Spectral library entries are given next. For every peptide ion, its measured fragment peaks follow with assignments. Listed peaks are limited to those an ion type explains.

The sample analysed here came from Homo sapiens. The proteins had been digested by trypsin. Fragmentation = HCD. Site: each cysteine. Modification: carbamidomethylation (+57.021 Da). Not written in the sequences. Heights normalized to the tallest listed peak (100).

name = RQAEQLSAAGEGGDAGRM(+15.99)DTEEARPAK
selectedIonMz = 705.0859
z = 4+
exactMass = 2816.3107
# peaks
  101.071  9 [imm. Q]
  102.055  8 [imm. E]
  129.066  6 [AG internal]
  131.081  3 [SA-CO internal]
  159.077  7 [SA internal]
  187.072  7 [GE internal]
  230.115  7 [SAA internal]
  258.108  4 [EQ internal]
  287.138  3 [SAAG internal]
  307.156  19 [b5 2+]
  356.206  5 [b3]
  363.700  14 [b6 2+]
  398.210  38 [b7-H2O 2+]
  407.215  29 [b7 2+]
  433.727  34 [b8-H2O 2+]
  442.738  10 [b8 2+]
  469.251  4 [b9-H2O 2+]
  478.256  9 [b9 2+]
  485.246  20 [b4]
  613.306  63 [b5]
  616.291  4 [y24 4+]
  621.616  20 [y18 3+]
  645.299  10 [y19 3+]
  692.356  5 [y13-CH4SO 2+]
  698.398  6 [a6]
  724.353  16 [y13 2+]
  726.390  27 [b6]
  795.414  19 [b7-H2O]
  800.427  5 [y7]
  806.884  15 [y16-CH4SO 2+]
  810.377  15 [y15 2+]
  813.424  26 [b7]
  838.886  64 [y16 2+]
  856.466  7 [a8]
  884.461  40 [b8]
  894.902  7 [y17-NH3 2+]
  899.919  23 [y18-CH4SO 2+]
  903.409  38 [y17 2+]
  922.924  6 [y18-H2O 2+]
  923.418  11 [y18-H2O 2+ M+1]
  931.919  100 [y18 2+]
  935.445  16 [y19-CH4SO 2+]
  958.940  10 [b19 2+]
  967.438  59 [y19 2+]
  970.953  10 [y20-CH4SO 2+]
  1002.954  26 [y20 2+]
  1012.517  14 [b10]
  1014.479  9 [y21-CH4SO 2+]
  1046.469  20 [y21 2+]
  1046.971  35 [y21 2+ M+1]
Certainty: very high

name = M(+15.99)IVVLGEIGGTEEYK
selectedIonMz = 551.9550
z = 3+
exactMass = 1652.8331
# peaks
  102.055  47 [imm. E]
  129.102  17 [y1-H2O]
  130.086  11 [y1-NH3]
  136.076  48 [imm. Y]
  147.113  22 [y1]
  197.129  12 [b2-CH4SO]
  233.132  17 [a2]
  261.126  16 [b2]
  292.165  5 [y2-H2O]
  300.155  10 [LGE internal]
  310.176  46 [y2]
  360.195  38 [b3]
  383.173  12 [y7-H2O 2+]
  421.209  7 [y3-H2O]
  431.266  5 [a4]
  439.220  10 [y3]
  459.264  25 [b4]
  568.263  6 [y4]
  572.348  8 [b5]
  629.376  9 [b6]
  669.307  7 [y5]
  726.328  26 [y6]
  758.415  26 [b7]
  765.338  10 [y7-H2O]
  783.352  100 [y7]
  896.435  11 [y8]
Certainty: very high

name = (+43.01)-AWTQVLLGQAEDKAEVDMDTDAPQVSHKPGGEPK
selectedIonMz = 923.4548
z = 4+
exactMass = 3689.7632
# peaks
  129.102  23 [y1-H2O]
  147.113  8 [y1]
  159.091  100 [imm. W]
  186.087  10 [GQ internal]
  200.139  11 [KA internal]
  213.159  12 [VL internal]
  217.082  6 [DT internal]
  226.118  18 [PQ internal]
  226.155  8 [y2-H2O]
  228.134  12 [QV internal]
  230.113  29 [TQ internal]
  244.129  6 [y5 2+]
  244.165  53 [y2]
  257.124  6 [GQA internal]
  301.129  49 [b2]
  325.186  8 [PQV internal]
  329.182  20 [TQV internal]
  341.144  7 [PGGE internal]
  341.219  8 [QVL internal]
  384.166  34 [b3-H2O]
  398.185  8 [WTQ-H2O internal]
  402.176  38 [b3]
  416.192  14 [WTQ internal]
  442.265  12 [TQVL internal]
  468.746  6 [y9 2+]
  512.224  22 [b4-H2O]
  530.235  30 [b4]
  584.303  74 [y6]
  629.303  59 [b5]
  630.837  76 [y12 2+]
  666.356  41 [y13 2+]
  677.371  13 [PQVSHK internal]
  712.397  23 [y7]
  723.870  7 [y14 2+]
  742.385  16 [b6]
  774.394  16 [y15 2+]
  774.893  18 [y15 2+ M+1]
  831.906  9 [y16 2+]
  849.457  14 [y8]
  897.426  15 [y17 2+]
  936.488  37 [y9]
  946.104  32 [y27 3+]
  946.438  64 [y27 3+ M+1]
  954.941  23 [y18 2+]
  983.798  13 [y28 3+]
  984.134  29 [y28 3+ M+1]
  1004.473  13 [y19 2+]
  1004.977  18 [y19 2+ M+1]
  1021.495  17 [y29 3+]
  1021.829  42 [y29 3+ M+1]
  1035.557  14 [y10]
  1054.523  6 [y30 3+]
  1054.854  13 [y30 3+ M+1]
  1068.998  8 [y20 2+]
  1069.496  13 [y20 2+ M+1]
  1096.006  6 [y21-NH3 2+]
  1104.515  12 [y21 2+]
  1163.616  6 [y11]
  1168.561  10 [y22 2+]
  1226.074  7 [y23 2+]
  1260.667  54 [y12]
  1326.117  16 [y25 2+]
  1331.711  10 [y13]
  1410.148  6 [y27-NH3 2+]
  1410.655  12 [y27-NH3 2+ M+1]
  1418.654  9 [y27 2+]
  1419.153  21 [y27 2+ M+1]
  1475.201  7 [y28 2+]
Certainty: very high